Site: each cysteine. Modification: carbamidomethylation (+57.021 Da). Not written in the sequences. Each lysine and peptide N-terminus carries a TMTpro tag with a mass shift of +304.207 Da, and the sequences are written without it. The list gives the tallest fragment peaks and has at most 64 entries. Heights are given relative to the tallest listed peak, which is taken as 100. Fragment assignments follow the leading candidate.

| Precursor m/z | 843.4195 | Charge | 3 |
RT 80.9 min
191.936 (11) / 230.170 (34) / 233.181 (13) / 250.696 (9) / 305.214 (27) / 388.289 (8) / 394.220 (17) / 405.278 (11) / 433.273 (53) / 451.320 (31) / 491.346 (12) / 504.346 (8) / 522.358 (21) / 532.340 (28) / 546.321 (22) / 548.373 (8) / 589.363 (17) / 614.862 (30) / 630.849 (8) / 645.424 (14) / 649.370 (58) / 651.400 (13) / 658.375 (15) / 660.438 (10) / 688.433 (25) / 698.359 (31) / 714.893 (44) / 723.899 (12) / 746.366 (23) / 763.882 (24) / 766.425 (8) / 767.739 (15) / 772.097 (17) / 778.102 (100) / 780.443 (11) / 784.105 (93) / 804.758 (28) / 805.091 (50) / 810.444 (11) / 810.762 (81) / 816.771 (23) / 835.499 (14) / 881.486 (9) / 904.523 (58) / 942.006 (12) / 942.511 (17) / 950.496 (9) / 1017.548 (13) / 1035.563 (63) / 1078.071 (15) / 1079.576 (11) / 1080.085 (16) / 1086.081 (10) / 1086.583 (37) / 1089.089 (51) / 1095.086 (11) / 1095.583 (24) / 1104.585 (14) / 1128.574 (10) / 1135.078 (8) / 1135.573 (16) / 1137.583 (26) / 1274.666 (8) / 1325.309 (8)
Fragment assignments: [(451.320, "y1"), (522.358, "y2"), (651.400, "y3"), (780.443, "y4"), (881.486, "y5"), (1035.563, "y7"), (763.882, "y11++"), (433.273, "b1"), (532.340, "b2"), (589.363, "b3"), (688.433, "b4"), (835.499, "b5"), (1017.548, "y7-H2O"), (1104.585, "y8-H3PO4"), (630.849, "y9-H3PO4++"), (714.893, "y11-H3PO4++"), (904.523, "b6-H3PO4"), (614.862, "b9-H3PO4++"), (698.359, "b10-H3PO4++"), (405.278, "a1"), (504.346, "a2"), (660.438, "a4"), (810.762, "prec-H3PO4+++"), (305.214, "intact tag")]
Match: QVGVFS(+79.97)PARS(+79.97)PGTEEAK, very high
PTMs: phosphorylation on S6 and phosphorylation on S10; Intensity explained: 42%; Cleavages seen: 12 of 16; Neutral mass: 2527.237 Da

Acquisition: The sample is from Mus musculus. Experimental condition: material: whole brain; time: postnatal day 21; extract: phosphopeptide immunoaffinity enrichment. The digest was prepared with trypsin. Mass spectrometer Orbitrap Fusion, fragmentation HCD.